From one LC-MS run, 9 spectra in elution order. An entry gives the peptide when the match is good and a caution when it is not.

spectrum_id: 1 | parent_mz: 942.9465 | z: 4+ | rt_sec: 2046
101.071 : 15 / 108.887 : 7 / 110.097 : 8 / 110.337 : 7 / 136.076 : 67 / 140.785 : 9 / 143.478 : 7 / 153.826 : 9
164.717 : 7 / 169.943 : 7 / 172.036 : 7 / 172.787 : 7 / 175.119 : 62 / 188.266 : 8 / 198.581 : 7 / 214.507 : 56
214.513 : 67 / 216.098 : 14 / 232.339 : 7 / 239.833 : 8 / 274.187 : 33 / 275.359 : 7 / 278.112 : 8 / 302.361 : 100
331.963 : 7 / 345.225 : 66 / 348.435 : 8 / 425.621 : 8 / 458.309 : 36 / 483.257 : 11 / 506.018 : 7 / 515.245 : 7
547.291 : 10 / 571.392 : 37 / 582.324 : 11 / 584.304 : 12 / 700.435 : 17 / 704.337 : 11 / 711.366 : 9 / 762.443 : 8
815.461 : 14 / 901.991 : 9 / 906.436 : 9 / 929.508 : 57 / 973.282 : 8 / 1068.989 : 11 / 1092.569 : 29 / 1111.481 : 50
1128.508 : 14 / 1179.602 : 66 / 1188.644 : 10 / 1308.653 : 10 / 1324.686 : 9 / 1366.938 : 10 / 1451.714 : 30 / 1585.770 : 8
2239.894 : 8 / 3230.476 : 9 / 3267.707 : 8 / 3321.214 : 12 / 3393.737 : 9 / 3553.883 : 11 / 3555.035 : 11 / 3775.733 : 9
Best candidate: QSLNQEHYQPSLGQVENNSYGSQSYNDEIIAVR at M+1 (0.85)
Residues the ladder does not order: Q1-S2, L3-Q9, P10-Y20, G21-Q23
What each peak is: 175.119 (y1) | 274.187 (y2) | 345.225 (y3) | 458.309 (y4) | 571.392 (y5) | 700.435 (y6) | 815.461 (y7) | 929.508 (y8) | 1092.569 (y9) | 1179.602 (y10) | 1451.714 (y13) | 216.098 (b2) | 1128.508 (b9) | 1111.481 (b9-NH3) | 704.337 (b12-H2O++) | 1068.989 (b19-NH3++) | 101.071 (a1) | 278.112 (internal-YN) | 483.257 (internal-PSLGQ) | 582.324 (internal-PSLGQV) | 136.076 (immonium Y)

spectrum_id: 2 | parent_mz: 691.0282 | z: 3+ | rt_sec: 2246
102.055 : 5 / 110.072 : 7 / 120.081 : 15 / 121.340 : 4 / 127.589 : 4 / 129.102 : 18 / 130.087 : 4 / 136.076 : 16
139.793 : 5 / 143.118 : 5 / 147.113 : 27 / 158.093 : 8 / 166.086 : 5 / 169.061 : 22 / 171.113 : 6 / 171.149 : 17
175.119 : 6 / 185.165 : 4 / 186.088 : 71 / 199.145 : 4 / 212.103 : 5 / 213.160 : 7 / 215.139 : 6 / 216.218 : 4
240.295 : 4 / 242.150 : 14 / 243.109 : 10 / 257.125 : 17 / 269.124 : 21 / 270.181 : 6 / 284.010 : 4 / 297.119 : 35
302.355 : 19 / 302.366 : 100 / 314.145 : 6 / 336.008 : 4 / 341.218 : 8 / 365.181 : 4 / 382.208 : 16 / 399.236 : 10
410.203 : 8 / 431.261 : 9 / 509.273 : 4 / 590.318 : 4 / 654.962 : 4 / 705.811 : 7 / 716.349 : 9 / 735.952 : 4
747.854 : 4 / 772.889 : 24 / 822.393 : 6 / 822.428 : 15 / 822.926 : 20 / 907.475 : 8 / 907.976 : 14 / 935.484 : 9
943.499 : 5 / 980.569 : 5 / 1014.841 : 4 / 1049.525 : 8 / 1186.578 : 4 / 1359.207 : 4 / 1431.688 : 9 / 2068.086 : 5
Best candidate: ANAGIVISASHNLFEDNGIK at M+1 (0.99)
Protein: Phosphoglucosamine mutase (glmM, Q5ZRT4)
Residues: 93-112
Residues the ladder does not order: A1-N2, S8-S10, F14-D16, N17-I19
What each peak is: 147.113 (y1) | 431.261 (y4) | 822.393 (y7) | 935.484 (y8) | 1049.525 (y9) | 1186.578 (y10) | 1431.688 (y13) | 716.349 (y13++) | 772.889 (y14++) | 822.428 (y15++) | 907.475 (y17++) | 186.088 (b2) | 257.125 (b3) | 314.145 (b4) | 129.102 (y1-H2O) | 130.087 (y1-NH3) | 169.061 (b2-NH3) | 297.119 (b4-NH3) | 410.203 (b5-NH3) | 509.273 (b6-NH3) | 158.093 (a2) | 143.118 (internal-GI-CO) | 171.113 (internal-GI) | 185.165 (internal-IV-CO) | 213.160 (internal-IV) | 242.150 (internal-AGI) | 243.109 (internal-NAG) | 270.181 (internal-GIV) | 341.218 (internal-AGIV) | 102.055 (immonium E) | 110.072 (immonium H) | 120.081 (immonium F) | 822.926 (y15++ iso1) | 907.976 (y17++ iso1)

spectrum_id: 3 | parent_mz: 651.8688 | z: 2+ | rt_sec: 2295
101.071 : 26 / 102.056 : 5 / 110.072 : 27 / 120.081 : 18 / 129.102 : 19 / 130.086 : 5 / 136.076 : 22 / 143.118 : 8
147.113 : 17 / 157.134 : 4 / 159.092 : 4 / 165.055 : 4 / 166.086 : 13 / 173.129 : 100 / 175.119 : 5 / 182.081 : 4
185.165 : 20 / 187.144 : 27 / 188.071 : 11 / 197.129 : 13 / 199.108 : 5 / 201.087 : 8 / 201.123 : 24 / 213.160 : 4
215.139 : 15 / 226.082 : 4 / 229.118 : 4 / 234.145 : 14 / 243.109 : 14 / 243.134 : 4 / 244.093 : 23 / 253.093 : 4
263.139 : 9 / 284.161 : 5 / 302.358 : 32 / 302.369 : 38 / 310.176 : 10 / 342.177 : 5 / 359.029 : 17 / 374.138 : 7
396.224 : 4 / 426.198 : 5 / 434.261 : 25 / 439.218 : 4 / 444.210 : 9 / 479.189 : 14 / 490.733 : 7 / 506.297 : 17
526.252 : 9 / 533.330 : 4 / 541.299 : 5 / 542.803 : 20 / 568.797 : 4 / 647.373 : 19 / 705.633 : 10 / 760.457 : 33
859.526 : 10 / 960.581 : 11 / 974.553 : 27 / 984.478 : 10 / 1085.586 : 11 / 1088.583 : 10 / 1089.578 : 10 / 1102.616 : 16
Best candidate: SIQDVLNVSLSK (0.99)
Mass error: +3.0 ppm
Peptide ends: one end was not made by the enzyme
Residues the ladder does not order: S1-I2, S9-L10
What each peak is: 147.113 (y1) | 234.145 (y2) | 434.261 (y4) | 533.330 (y5) | 647.373 (y6) | 760.457 (y7) | 859.526 (y8) | 974.553 (y9) | 1102.616 (y10) | 201.123 (b2) | 444.210 (b4) | 129.102 (y1-H2O) | 130.086 (y1-NH3) | 1085.586 (y10-NH3) | 542.803 (y10-H2O++) | 426.198 (b4-H2O) | 526.252 (b5-NH3) | 173.129 (a2) | 101.071 (immonium Q)

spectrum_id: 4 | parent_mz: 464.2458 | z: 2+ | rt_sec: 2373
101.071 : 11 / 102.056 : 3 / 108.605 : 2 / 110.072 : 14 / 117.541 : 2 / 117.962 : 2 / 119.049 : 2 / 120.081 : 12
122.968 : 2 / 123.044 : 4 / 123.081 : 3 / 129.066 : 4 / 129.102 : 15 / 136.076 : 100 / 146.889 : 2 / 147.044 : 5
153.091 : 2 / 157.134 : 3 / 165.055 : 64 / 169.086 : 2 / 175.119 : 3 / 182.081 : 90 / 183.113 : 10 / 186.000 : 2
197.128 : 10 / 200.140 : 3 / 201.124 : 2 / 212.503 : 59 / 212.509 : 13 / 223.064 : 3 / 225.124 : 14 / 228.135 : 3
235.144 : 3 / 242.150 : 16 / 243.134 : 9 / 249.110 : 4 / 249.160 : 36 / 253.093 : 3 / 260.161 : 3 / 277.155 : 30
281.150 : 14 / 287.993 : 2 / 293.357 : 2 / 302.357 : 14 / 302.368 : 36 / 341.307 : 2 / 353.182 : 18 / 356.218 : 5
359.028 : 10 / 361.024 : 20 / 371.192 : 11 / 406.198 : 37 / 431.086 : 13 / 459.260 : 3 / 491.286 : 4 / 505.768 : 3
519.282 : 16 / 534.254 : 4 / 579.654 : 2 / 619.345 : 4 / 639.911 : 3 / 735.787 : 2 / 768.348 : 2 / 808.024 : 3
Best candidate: YIELQVY (0.95)
Mass error: +2.3 ppm
Protein: ATP synthase gamma chain (atpG, Q5ZRA0)
Residues: 224-230
Peptide ends: one end was not made by the enzyme
Residues the ladder does not order: Y1-I2
What each peak is: 182.081 (y1) | 281.150 (y2) | 277.155 (b2) | 406.198 (b3) | 519.282 (b4) | 249.160 (a2) | 491.286 (a4) | 200.140 (internal-QV-CO) | 225.124 (internal-IE-H2O) | 228.135 (internal-QV) | 242.150 (internal-LQ) | 243.134 (internal-IE) | 353.182 (internal-ELQ-H2O) | 356.218 (internal-IEL) | 371.192 (internal-ELQ) | 101.071 (immonium Q) | 102.056 (immonium E) | 136.076 (immonium Y)

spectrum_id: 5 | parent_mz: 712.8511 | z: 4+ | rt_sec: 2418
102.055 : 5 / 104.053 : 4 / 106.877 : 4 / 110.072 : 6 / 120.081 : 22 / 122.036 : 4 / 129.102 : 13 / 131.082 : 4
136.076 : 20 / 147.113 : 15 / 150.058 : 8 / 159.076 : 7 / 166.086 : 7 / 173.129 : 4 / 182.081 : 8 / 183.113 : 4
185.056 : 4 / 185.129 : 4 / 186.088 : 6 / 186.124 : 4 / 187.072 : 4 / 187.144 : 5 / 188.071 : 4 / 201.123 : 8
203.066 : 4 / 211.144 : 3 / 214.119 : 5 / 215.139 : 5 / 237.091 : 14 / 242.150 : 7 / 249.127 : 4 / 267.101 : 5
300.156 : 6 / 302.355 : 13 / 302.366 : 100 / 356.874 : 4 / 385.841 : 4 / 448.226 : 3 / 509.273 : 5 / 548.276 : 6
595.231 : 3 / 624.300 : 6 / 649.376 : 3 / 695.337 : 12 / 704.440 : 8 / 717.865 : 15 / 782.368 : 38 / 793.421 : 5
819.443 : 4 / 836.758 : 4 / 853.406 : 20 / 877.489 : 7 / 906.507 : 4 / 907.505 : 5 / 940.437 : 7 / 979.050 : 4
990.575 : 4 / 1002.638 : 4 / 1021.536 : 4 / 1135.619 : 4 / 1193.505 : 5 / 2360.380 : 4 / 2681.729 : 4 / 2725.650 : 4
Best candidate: DKEHIGLIDINGEIADSSSASADNFTK at M+1 (0.90)
Residues the ladder does not order: D1-L7, I10-E13, I14-S18, N24-T26
What each peak is: 147.113 (y1) | 509.273 (y4) | 624.300 (y5) | 695.337 (y6) | 782.368 (y7) | 853.406 (y8) | 940.437 (y9) | 793.421 (b7) | 906.507 (b8) | 1021.536 (b9) | 717.865 (b13++) | 129.102 (y1-H2O) | 300.156 (internal-GEI) | 102.055 (immonium E) | 110.072 (immonium H) | 120.081 (immonium F) | 907.505 (b8 iso1)

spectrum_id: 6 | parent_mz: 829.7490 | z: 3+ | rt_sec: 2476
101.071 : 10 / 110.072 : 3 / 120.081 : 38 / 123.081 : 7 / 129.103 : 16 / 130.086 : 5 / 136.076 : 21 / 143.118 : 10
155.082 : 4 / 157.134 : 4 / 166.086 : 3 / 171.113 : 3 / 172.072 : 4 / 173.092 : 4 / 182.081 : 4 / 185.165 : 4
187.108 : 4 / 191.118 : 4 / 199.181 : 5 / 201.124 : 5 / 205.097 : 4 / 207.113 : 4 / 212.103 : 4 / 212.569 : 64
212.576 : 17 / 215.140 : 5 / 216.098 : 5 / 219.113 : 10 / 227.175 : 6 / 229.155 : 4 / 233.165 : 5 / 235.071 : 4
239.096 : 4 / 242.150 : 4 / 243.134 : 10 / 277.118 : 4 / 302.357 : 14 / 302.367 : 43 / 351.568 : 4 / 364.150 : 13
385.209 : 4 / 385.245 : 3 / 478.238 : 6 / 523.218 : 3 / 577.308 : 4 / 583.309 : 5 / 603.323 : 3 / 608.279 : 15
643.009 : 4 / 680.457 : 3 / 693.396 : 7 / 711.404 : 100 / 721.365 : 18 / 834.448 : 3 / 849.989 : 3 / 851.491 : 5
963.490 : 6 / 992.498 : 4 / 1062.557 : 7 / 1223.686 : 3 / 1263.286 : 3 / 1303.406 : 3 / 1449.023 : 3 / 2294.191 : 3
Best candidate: HNNEIILEVC(cam)DN(deam)GPGIPPELQK (0.65); HNNEIILEVC(cam)DNGPGIPPELQK at M+1 (0.20)
The 1 Da shift has two readings: isotope or deamidation.
What each peak is (first sequence): 711.404 (y6) | 608.279 (b5) | 721.365 (b6) | 834.448 (b7) | 963.490 (b8) | 1062.557 (b9) | 129.103 (y1-H2O) | 130.086 (y1-NH3) | 693.396 (y6-H2O) | 239.096 (b4-H2O++) | 212.103 (internal-GPG) | 101.071 (immonium Q) | 110.072 (immonium H)

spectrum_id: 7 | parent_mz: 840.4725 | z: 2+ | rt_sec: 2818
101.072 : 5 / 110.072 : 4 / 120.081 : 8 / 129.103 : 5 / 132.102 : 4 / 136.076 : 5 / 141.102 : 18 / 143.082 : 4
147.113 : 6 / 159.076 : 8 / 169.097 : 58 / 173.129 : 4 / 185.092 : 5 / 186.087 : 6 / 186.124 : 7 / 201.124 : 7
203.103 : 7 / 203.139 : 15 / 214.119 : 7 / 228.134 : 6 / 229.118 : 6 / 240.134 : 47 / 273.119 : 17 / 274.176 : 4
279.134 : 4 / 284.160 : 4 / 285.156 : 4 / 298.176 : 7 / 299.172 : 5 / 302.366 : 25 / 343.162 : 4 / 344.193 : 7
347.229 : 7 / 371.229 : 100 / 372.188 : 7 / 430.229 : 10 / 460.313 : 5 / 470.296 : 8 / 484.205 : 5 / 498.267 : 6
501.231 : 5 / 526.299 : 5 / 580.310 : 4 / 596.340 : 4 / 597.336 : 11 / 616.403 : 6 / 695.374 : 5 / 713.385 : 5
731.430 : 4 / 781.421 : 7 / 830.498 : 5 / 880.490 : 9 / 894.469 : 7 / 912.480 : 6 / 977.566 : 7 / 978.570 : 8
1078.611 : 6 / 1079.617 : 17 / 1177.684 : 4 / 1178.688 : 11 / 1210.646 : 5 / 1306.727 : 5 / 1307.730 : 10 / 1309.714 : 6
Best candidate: TTINPSVAGALGQVPAAL (0.99)
Mass error: +3.0 ppm
Peptide ends: one end was not made by the enzyme
Residues the ladder does not order: I3-N4, P5-V7, A8-A10, L11-Q13
What each peak is: 132.102 (y1) | 203.139 (y2) | 274.176 (y3) | 371.229 (y4) | 470.296 (y5) | 203.103 (b2) | 430.229 (b4) | 713.385 (b7) | 912.480 (b10) | 1210.646 (b13) | 1309.714 (b14) | 185.092 (b2-H2O) | 298.176 (b3-H2O) | 695.374 (b7-H2O) | 894.469 (b10-H2O) | 228.134 (internal-VAG) | 240.134 (internal-PAA) | 284.160 (internal-PSV) | 285.156 (internal-GQV) | 299.172 (internal-LGQ) | 101.072 (immonium Q)

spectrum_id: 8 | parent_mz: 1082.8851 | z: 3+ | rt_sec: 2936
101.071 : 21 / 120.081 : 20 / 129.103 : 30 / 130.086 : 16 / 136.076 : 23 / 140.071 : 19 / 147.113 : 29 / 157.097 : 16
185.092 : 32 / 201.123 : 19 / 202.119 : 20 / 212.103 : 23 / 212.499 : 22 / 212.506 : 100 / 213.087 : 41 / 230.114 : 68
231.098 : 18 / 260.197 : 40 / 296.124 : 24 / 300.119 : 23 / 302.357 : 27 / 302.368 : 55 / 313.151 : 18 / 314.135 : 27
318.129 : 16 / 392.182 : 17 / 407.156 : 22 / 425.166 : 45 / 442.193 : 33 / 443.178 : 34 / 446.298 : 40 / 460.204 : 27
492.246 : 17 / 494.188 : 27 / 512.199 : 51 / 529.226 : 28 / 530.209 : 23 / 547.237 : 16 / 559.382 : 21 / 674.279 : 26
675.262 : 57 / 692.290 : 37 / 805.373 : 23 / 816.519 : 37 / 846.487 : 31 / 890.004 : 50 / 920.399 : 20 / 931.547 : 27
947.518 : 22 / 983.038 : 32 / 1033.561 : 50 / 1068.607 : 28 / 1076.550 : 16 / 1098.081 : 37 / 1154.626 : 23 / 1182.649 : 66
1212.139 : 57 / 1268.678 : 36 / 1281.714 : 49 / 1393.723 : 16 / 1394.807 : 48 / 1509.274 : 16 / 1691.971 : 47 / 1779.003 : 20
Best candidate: QTTESYIDLETADSPTVLVNHDGSLLSVLK at M+1 (0.99)
Residues the ladder does not order: Q1-T2, T3-E4, P15-V17, G23-L25, S27-V28
What each peak is: 147.113 (y1) | 260.197 (y2) | 446.298 (y4) | 559.382 (y5) | 816.519 (y8) | 931.547 (y9) | 1068.607 (y10) | 1182.649 (y11) | 1281.714 (y12) | 1394.807 (y13) | 1691.971 (y16) | 846.487 (y16++) | 1779.003 (y17) | 890.004 (y17++) | 947.518 (y18++) | 983.038 (y19++) | 1033.561 (y20++) | 1098.081 (y21++) | 1154.626 (y22++) | 1212.139 (y23++) | 1268.678 (y24++) | 1393.723 (y26++) | 230.114 (b2) | 460.204 (b4) | 547.237 (b5) | 129.103 (y1-H2O) | 130.086 (y1-NH3) | 212.103 (b2-H2O) | 213.087 (b2-NH3) | 313.151 (b3-H2O) | 314.135 (b3-NH3) | 442.193 (b4-H2O) | 443.178 (b4-NH3) | 529.226 (b5-H2O) | 530.209 (b5-NH3) | 692.290 (b6-H2O) | 805.373 (b7-H2O) | 920.399 (b8-H2O) | 101.071 (a1) | 202.119 (a2) | 1076.550 (prec-H2O+++) | 157.097 (internal-SP-CO) | 185.092 (internal-SP) | 201.123 (internal-TV) | 231.098 (internal-TE) | 300.119 (internal-DSP) | 318.129 (internal-TES) | 392.182 (internal-YID) | 136.076 (immonium Y)

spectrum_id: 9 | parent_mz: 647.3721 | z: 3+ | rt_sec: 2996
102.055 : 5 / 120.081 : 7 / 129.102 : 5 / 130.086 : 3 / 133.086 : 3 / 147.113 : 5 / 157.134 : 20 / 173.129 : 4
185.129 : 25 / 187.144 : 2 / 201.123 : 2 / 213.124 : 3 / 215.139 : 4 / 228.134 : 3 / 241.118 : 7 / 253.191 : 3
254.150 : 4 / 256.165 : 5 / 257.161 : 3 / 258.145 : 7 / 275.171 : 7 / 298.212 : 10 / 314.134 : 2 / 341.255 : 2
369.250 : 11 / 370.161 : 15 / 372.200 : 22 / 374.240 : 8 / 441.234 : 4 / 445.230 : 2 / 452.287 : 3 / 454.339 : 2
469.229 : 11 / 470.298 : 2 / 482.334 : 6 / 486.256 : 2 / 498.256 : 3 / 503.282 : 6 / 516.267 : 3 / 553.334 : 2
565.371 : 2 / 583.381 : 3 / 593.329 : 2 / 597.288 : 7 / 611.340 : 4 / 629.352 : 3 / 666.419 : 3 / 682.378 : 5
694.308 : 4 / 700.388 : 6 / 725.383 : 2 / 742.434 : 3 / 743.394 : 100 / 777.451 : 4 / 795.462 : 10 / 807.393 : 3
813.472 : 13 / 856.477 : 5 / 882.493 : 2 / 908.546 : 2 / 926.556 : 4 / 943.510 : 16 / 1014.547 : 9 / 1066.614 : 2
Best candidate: LALALTTELASLPE(me)EVQK (0.85)
Mass error: +3.5 ppm
Residues the ladder does not order: L1-A2, T7-E8, P13-E14
What each peak is: 147.113 (y1) | 275.171 (y2) | 374.240 (y3) | 503.282 (y4) | 743.394 (y6) | 372.200 (y6++) | 856.477 (y7) | 943.510 (y8) | 1014.547 (y9) | 185.129 (b2) | 298.212 (b3) | 369.250 (b4) | 482.334 (b5) | 583.381 (b6) | 813.472 (b8) | 926.556 (b9) | 129.102 (y1-H2O) | 130.086 (y1-NH3) | 257.161 (y2-H2O) | 258.145 (y2-NH3) | 486.256 (y4-NH3) | 725.383 (y6-H2O) | 565.371 (b6-H2O) | 666.419 (b7-H2O) | 795.462 (b8-H2O) | 908.546 (b9-H2O) | 1066.614 (b11-H2O) | 157.134 (a2) | 341.255 (a4) | 454.339 (a5) | 173.129 (internal-SL-CO) | 187.144 (internal-LT-CO) | 201.123 (internal-SL) | 213.124 (internal-PE(me)-CO) | 215.139 (internal-LT) | 228.134 (internal-VQ) | 241.118 (internal-PE(me)) | 256.165 (internal-ALA) | 370.161 (internal-PE(me)E) | 441.234 (internal-SLPE(me)) | 445.230 (internal-LTTE) | 469.229 (internal-PE(me)EV) | 597.288 (internal-PE(me)EVQ) | 102.055 (immonium E)

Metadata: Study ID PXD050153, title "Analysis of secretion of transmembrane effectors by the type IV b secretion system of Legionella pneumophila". The sample was taken from Legionella pneumophila. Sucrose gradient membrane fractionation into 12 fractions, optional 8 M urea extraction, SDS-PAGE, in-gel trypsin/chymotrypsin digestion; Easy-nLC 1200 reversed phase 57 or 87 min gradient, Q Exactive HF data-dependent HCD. The proteins underwent trypsin digestion. Ion dissociation was performed by HCD.